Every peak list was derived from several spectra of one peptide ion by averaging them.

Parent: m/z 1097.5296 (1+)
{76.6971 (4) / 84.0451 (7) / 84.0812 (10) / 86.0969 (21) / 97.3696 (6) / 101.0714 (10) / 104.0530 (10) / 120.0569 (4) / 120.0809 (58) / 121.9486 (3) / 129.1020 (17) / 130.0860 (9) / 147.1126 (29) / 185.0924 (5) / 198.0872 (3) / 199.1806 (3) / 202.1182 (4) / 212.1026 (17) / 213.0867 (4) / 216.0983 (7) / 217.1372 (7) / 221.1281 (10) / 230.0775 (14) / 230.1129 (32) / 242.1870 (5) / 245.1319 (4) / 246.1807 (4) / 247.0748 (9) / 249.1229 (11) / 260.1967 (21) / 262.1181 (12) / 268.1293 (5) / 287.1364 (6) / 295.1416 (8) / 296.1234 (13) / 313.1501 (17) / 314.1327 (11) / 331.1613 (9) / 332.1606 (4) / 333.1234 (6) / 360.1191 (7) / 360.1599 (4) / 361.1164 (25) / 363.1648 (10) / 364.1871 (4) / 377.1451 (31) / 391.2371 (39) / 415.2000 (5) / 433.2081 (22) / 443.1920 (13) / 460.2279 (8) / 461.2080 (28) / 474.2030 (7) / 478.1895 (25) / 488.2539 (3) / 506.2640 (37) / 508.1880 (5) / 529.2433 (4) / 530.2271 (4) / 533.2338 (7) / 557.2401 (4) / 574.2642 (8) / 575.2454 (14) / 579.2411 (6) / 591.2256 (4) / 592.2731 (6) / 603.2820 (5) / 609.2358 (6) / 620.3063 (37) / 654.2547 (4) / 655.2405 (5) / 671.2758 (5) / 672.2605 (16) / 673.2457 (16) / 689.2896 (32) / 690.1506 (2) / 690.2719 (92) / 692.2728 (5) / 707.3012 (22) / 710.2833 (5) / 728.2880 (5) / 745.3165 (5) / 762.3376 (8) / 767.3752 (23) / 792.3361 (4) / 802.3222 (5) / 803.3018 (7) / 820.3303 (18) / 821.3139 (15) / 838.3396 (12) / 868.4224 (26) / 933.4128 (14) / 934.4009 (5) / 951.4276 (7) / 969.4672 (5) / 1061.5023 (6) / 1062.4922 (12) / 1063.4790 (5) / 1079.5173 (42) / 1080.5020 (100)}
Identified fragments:
immonium Q-NH3: 84.0451
immonium K-NH3: 84.0812
immonium L/I: 86.0969
a1: 101.0714
immonium M: 104.0530
immonium F: 120.0809
y1-H2O: 129.1020
y1: 147.1126
a2: 202.1182
internal-MI-CO: 217.1372
internal-TF-CO: 221.1281
internal-ND: 230.0775
b2: 230.1129
y2-H2O: 242.1870
internal-MI: 245.1319
internal-DM: 247.0748
internal-TF: 249.1229
y2: 260.1967
internal-FN: 262.1181
b3: 331.1613
b3 13C: 332.1606
internal-DMI: 360.1599
internal-NDM: 361.1164
internal-TFN: 363.1648
internal-FND: 377.1451
y3: 391.2371
internal-NDMI: 474.2030
internal-TFND: 478.1895
y4-H2O: 488.2539
y4: 506.2640
internal-FNDM: 508.1880
b5-H2O: 574.2642
b5-NH3: 575.2454
b5: 592.2731
y5-NH3: 603.2820
y5: 620.3063
b6-H2O: 689.2896
b6-NH3: 690.2719
b6: 707.3012
y6: 767.3752
b7-H2O: 820.3303
b7-NH3: 821.3139
b7: 838.3396
y7: 868.4224
b8-H2O: 933.4128
b8-NH3: 934.4009
b8: 951.4276
y8: 969.4672
precursor-H2O: 1079.5173
precursor-NH3: 1080.5020
Best hit: QTTFNDMIK - secure
Modified residues: none; Calculated monoisotopic mass: 1096.5223 Da; Intensity explained: 72%; From protein: Purine nucleoside phosphorylase DeoD-type (deoD, P0ABP8); Residues whose order the peaks leave open: none

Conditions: The material is from Escherichia coli. Fragmented by HCD.